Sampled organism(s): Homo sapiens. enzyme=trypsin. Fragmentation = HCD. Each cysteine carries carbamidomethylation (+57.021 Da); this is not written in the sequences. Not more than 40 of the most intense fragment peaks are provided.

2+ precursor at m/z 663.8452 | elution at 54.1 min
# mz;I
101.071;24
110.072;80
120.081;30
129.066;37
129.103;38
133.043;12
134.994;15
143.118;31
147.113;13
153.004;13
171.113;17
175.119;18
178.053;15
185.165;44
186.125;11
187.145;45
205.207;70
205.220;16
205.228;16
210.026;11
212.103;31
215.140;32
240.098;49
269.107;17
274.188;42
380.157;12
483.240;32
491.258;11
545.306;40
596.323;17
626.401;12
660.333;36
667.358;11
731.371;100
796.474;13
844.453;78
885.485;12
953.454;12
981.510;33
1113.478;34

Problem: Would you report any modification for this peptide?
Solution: Modifications to report: none.

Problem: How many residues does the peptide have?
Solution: Peptide length = 12 residues.

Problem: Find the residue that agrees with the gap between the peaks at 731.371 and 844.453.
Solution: Gap of 113.082 observed, consistent with residue mass 113.084 for leucine or isoleucine (L/I).

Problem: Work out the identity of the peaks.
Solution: 175.119 is y1 +R | 274.188 is y2 +V | 545.306 is y5 +AAE | 660.333 is y6 +D | 731.371 is y7 +A | 844.453 is y8 +L | 981.510 is y9 +H | 491.258 is y9++ | 215.140 is b2 +TL | 483.240 is b4 +MH | 596.323 is b5 +L | 667.358 is b6 +A | 187.145 is a2 | 269.107 is int MH | 110.072 is immonium H

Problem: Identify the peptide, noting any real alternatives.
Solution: TLMHLADAAEVR, 99%

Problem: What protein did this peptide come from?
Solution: Protein lin-54 homolog (LIN54, Q6MZP7), residues 640 to 651.

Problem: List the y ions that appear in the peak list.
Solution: y1, y2, y5, y6, y7, y8 and y9.

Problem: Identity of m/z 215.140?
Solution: m/z 215.140: b2, the first 2 residues (TL), charge 1+.